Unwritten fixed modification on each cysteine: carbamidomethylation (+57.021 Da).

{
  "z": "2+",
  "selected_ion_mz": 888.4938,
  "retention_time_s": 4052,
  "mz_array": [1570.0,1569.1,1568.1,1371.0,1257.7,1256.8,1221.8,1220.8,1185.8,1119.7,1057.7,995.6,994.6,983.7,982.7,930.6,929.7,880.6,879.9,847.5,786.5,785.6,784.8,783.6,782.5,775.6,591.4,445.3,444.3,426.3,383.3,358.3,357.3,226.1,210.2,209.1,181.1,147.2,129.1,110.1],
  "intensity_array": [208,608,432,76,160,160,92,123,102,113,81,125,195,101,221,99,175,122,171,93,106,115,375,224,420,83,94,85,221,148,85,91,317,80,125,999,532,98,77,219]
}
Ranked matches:
1. HAPTLAQQFPQLSPLK [99%]
Modified residues: none | Elemental formula: C82H130N22O22 | Theoretical neutral mass: 1774.9730 Da | Bonds covered: 9 of 15 | Protein match: NADH:ubiquinone reductase (non-electrogenic) (TGME49_288830, S8EWS1) | Protein's organism: Toxoplasma gondii | Residues whose order the peaks leave open: H1-A2, P3-L5, P10-L12, P14-L15
Labelled peaks: {"y1": 147.2, "y3": 357.3, "y4": 444.3, "y7": 782.5, "y8": 929.7, "y9": 1057.7, "y10": 1185.8, "y11": 1256.8, "y14": 1568.1, "y14^2": 784.8, "b2": 209.1, "b6": 591.4, "b8": 847.5, "b9": 994.6, "y1-18": 129.1, "y4-18": 426.3, "y14-18^2": 775.6, "a2": 181.1, "y3 M+1": 358.3, "y4 M+1": 445.3, "y7 M+1": 783.6, "y8 M+1": 930.6, "b9 M+1": 995.6}

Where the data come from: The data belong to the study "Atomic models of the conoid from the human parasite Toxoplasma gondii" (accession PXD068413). Species of origin: Toxoplasma gondii. Proteolysis: trypsin. Acquired on Orbitrap Eclipse. Fragment m/z values are accurate only to about 0.5.